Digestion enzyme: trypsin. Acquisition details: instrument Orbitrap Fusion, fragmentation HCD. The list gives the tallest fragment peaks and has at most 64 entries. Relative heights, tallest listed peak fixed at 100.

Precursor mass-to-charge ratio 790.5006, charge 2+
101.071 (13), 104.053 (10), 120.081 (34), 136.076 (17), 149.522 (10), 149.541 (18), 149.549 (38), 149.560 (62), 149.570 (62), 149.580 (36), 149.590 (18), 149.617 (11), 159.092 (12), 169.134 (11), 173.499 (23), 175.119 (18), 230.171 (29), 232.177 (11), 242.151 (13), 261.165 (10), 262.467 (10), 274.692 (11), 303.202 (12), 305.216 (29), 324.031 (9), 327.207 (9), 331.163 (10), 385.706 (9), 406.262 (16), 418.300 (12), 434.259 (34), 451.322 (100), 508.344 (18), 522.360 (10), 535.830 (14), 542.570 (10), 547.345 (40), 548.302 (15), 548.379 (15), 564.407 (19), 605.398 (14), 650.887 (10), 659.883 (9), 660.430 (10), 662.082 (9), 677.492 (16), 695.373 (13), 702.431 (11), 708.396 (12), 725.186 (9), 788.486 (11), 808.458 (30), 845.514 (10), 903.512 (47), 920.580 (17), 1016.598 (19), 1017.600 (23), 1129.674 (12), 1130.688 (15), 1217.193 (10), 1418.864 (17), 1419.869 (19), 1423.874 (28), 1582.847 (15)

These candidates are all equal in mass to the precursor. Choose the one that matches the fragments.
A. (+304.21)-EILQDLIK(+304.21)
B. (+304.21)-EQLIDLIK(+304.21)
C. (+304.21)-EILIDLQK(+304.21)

(+304.21)-EILQDLIK(+304.21) (A). Matches (b and y ions) = 11 for A, 8 for B and 6 for C.

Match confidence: 99%
Explained peaks:
y1	451.32
b5	903.51
b2	547.35
b1	434.26
whole tag	305.22
b6 13C	1017.60
y2	564.41
b6	1016.60
y5	920.58
a1	406.26
y3	677.49
imm(Q)	101.07
b7	1129.67
b4	788.49
b3	660.43